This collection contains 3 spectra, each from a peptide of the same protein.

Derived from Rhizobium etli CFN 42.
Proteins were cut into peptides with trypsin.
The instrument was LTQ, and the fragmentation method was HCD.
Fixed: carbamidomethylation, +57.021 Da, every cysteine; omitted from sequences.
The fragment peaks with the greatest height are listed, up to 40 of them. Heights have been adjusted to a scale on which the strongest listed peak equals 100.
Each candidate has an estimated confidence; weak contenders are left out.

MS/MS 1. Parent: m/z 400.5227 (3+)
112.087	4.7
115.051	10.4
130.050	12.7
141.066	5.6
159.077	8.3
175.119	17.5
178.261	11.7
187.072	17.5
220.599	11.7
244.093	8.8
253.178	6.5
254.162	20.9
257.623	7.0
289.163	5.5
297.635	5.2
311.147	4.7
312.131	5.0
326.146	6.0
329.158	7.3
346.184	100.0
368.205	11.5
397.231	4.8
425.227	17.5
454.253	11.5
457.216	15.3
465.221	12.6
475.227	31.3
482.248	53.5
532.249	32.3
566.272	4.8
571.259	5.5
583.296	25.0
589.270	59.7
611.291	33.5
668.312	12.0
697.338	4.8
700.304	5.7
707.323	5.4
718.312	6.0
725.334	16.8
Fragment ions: 175.119 = y1+ +R, 289.163 = y2+ +N, 346.184 = y3+ +G, 475.227 = y4+ +E, 532.249 = y5+ +G, 589.270 = y6+ +G, 718.312 = y7+ +E, 254.162 = b2+ +RP, 368.205 = b3+ +N, 425.227 = b4+ +G, 482.248 = b5+ +G, 611.291 = b6+ +E, 668.312 = b7+ +G, 725.334 = b8+ +G, 329.158 = y3-NH3+, 457.216 = y4-H2O+, 257.623 = y5-H2O++, 571.259 = y6-H2O+, 700.304 = y7-H2O+, 465.221 = b5-NH3+, 297.635 = b6-NH3++, 326.146 = b7-NH3++, 707.323 = b8-H2O+, 397.231 = a4+, 454.253 = a5+, 583.296 = a6+, 697.338 = a8+, 115.051 = int. GG, 159.077 = int. GE-CO, 187.072 = int. GE, 244.093 = int. GGE, 112.087 = Imm-R-NH3
Peptide call: RPNGGEGGEGNR
P(correct): 99%

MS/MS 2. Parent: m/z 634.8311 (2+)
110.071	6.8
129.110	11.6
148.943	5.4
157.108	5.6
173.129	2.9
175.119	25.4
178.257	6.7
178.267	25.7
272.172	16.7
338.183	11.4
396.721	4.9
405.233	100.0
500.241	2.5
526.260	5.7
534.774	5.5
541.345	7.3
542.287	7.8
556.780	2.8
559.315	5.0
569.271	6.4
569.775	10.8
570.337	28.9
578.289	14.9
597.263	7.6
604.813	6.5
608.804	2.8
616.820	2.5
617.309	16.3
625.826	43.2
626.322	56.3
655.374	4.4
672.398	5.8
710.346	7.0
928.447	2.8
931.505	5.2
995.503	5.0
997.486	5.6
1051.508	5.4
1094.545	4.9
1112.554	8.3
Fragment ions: 175.119 = y1+ +R, 272.172 = y2+ +P, 559.315 = y4+ +MR, 672.398 = y5+ +I, 405.233 = y6++ +H, 534.774 = y9++ +GSD, 578.289 = y10++ +S, 597.263 = b6+, 710.346 = b7+ +I, 997.486 = b9+ +MR, 1094.545 = b10+ +P, 157.108 = y1-H2O+, 542.287 = y4-NH3+, 655.374 = y5-NH3+, 396.721 = y6-NH3++, 1051.508 = y9-NH3+, 526.260 = y9-NH3++, 569.775 = y10-NH3++, 173.129 = a2+, 569.271 = a6+, 625.826 = precursor-H2O++, 626.322 = precursor-NH3++, 110.071 = Imm-H
Peptide call: LSGSDHIMRPR
P(correct): 99%

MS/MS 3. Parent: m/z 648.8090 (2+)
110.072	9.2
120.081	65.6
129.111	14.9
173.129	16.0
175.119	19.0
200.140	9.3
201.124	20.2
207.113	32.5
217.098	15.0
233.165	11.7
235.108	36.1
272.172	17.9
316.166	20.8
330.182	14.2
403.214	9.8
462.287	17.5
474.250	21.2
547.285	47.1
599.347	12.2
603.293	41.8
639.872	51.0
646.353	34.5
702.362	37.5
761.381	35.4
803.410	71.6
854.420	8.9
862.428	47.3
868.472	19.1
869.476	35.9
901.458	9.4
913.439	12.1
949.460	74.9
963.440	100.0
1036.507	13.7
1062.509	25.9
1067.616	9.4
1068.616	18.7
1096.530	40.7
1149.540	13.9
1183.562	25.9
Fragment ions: 175.119 = y1+ +R, 272.172 = y2+ +P, 403.214 = y3+ +M, 474.250 = y4+ +A, 603.293 = y5+ +E, 702.362 = y6+ +V, 803.410 = y7+ +T, 963.440 = y8+ +C, 1062.509 = y9+ +V, 1149.540 = y10+ +S, 235.108 = b2+ +FS, 217.098 = b2-H2O+, 316.166 = b3-H2O+, 207.113 = a2+, 120.081 = Imm-F
Peptide call: FSVCTVEAMPR
P(correct): 99%
Further peaks fit a co-eluting peptide: LSFSTDVGESVR, 2+, precursor 648.83. Ions: 201.124 = b2+, 547.285 = y5+, 646.353 = y6+, 761.381 = y7+, 862.428 = y8+, 949.460 = y9+, 1096.530 = y10+, 1183.562 = y11+

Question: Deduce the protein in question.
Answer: ATP-dependent DNA helicase protein (mgpS, Q2K320).

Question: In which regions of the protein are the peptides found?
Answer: FSVCTVEAMPR (75-85), LSGSDHIMRPR (569-579), RPNGGEGGEGNR (942-953).

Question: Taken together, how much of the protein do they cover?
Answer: Covered: 34 of 1052 residues = 3%.